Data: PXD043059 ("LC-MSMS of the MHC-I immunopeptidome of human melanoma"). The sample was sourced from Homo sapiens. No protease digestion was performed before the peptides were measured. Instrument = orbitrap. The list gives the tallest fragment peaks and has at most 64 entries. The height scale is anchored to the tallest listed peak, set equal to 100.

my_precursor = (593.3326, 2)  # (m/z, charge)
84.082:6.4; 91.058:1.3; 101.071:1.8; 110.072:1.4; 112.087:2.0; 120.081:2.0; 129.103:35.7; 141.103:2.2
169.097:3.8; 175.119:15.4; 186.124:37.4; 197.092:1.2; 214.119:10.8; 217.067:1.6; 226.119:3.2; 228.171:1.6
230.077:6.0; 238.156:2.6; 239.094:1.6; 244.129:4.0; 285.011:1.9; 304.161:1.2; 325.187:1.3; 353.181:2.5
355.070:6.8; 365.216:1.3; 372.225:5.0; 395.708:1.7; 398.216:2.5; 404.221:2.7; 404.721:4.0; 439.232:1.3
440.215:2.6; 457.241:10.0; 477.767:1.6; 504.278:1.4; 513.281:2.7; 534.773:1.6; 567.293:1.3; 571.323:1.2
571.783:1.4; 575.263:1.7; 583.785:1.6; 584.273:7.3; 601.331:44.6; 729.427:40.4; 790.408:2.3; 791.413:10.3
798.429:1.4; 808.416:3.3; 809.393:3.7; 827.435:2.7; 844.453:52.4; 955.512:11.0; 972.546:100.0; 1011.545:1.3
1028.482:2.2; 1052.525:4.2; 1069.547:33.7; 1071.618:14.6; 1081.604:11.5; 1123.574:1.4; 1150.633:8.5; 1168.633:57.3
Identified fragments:
175.119: y1 +R
304.161: y2 +E
504.278: y4 +TV
601.331: y5 +P
729.427: y6 +K
365.216: y6²⁺
844.453: y7 +D
972.546: y8 +K
1071.618: y9 +V
214.119: b2 +NV
457.241: b4 +KD
1011.545: b9
955.512: y8-NH3
197.092: b2-NH3
325.187: b3-NH3
439.232: b4-H2O
440.215: b4-NH3
186.124: a2
228.171: VK internal
244.129: KD internal
372.225: KDK internal
84.082: immonium K-NH3
112.087: immonium R-NH3
Top hit: NVKDKPTVER
Reliability: confident
Close rivals: none close
Modifications: none | Molecular formula: C50H88N16O17 | Theoretical neutral mass: 1184.6513 Da | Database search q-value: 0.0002 | Species: Homo sapiens